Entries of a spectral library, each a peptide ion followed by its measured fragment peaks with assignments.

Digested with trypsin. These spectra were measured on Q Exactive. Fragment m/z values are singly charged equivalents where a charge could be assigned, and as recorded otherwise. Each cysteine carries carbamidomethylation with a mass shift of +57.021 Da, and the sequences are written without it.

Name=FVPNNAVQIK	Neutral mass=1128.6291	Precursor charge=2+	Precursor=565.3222
 ProductMz      int % assignment
  101.0709         11      imm Q
  110.0711         46
  115.0864          4
  120.0804        100      imm F
  128.1065          7
  129.1017         43      y1-18
  130.0648          3
  130.0859         17      y1-17
  136.0750         12
  147.1120         28         y1
  157.0601          3
  167.0802          9
  171.1121          4 internal-AV
  173.1277         56
  175.1183          5
  183.1484          4
  184.1073          8 internal-PN-28
  185.1642          4
  196.1436          3
  201.1226          8
  209.0912          4
  212.1019         30 internal-PN
  219.1482         82         a2
  223.1539          7
  226.1170          8
  228.1333          6 internal-VQ
  229.0923          4 internal-NN
  230.0760          4
  237.1338          3
  242.1486          4 internal-QI
  247.1428          9         b2
  251.1489          9
  260.1960         10         y2
  261.1551          5
  299.1710          3 internal-AVQ
  300.1289          4 internal-NNA
  309.1183          4
  326.1444         16 internal-PNN
  328.1244          3
  352.1591          4
  361.1963          3
  370.2430          7      y3-18
  371.2280          9      y3-17
  377.1428          5
  380.1552          9
  388.2538         13         y3
  397.1801         18 internal-PNNA
  479.2218          6
  487.3201         11         y4
  496.2488         11 internal-PNNAV
  558.3573         10         y5
  607.2779          6
  624.3046         10 internal-PNNAVQ
  652.2775          4
  653.2842          8
  672.4008         21         y6
  700.3528          3
  752.3568          4
  769.4141          5      y7-17
  786.4411         34         y7
  849.4424          5
  866.4739         14      y8-17
  883.4943        100         y8
  929.3884         12
Estimated confidence: 99%

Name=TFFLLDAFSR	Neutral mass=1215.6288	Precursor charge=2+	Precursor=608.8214
 ProductMz      int % assignment
  101.0709          6
  103.0543          3
  110.0715          2
  112.0870          1   imm R-17
  120.0806         60      imm F
  129.1024          3
  133.0856          2
  136.0754          7
  147.1125          3
  158.0936          5      y1-17
  159.0912          2
  167.0554          2
  175.1185          8         y1
  176.1065          5
  177.1019          3
  191.1172          3 internal-AF-28
  201.1226          1
  203.1178          1
  215.1393          1
  219.1123          3 internal-AF
  221.1277        100         a2
  223.1078          2
  225.0423          3
  227.1753          1 internal-LL
  231.1134          1      b2-18
  233.1643         15 internal-FL-28
  239.0941          6
  245.1237          4      y2-17
  249.1224         49         b2
  261.1590          6 internal-FL
  267.1479          3 internal-FF-28
  295.1428          2 internal-FF
  300.1525          1 internal-LDA
  310.1746          2
  334.1402          2 internal-DAF
  344.1974          1
  378.1814          1      b3-18
  392.1906          2      y3-17
  396.1901         14         b3
  409.2166          2         y3
  447.2252          1 internal-LDAF
  480.2548         38         y4
  595.2800         25         y5
  698.1110          1
  708.3633         40         y6
  821.4484         30         y7
  968.5148         45         y8
Estimated confidence: 99%

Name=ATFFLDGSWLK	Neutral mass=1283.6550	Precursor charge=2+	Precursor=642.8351
 ProductMz      int % assignment
  100.0758          5
  101.0712          2
  103.0542          1
  110.0597          2
  110.0711          2
  120.0806        100      imm F
  127.0864          2
  129.1024          6      y1-18
  130.0859          5      y1-17
  133.0643          1
  136.0754          5
  145.0968         13         a2
  147.1125         10         y1
  155.0812          4      b2-18
  159.0916          9      imm W
  168.1012          3
  173.0916         10         b2
  173.1282          3
  183.1119          2
  185.0915          2
  199.1797         18
  201.1227          2 internal-LD-28
  215.1397          1
  221.1286          4 internal-TF-28
  227.1743          6
  229.1173          2 internal-LD
  233.1645          6
  238.1399          2
  249.1224          3 internal-TF
  260.1951          6         y2
  267.1479         21 internal-FF-28
  276.1344          2
  295.1436          7 internal-FF
  302.1488         25      b3-18
  313.1270          2 internal-GSW-18
  319.1147          2
  320.1583          4         b3
  328.1516          1
  329.1917          2
  331.1409          2 internal-GSW
  342.2008         10
  396.1911          2 internal-TFF
  428.1550          3
  439.2356          1
  446.2747          4         y3
  452.9307          1
  455.2849          2
  531.2468          1
  533.3059          1         y4
  541.2382          1
  559.2482          2
  570.3318          3
  590.3262         14         y5
  705.3549         14         y6
  706.3453          3
  717.3989         10
  801.4176          1      y7-17
  818.4372         26         y7
  830.4818          9
  965.5057         10         y8
  966.4968          5
 1058.5903         14
 1112.5581          4
 1293.0930          1
Estimated confidence: 99%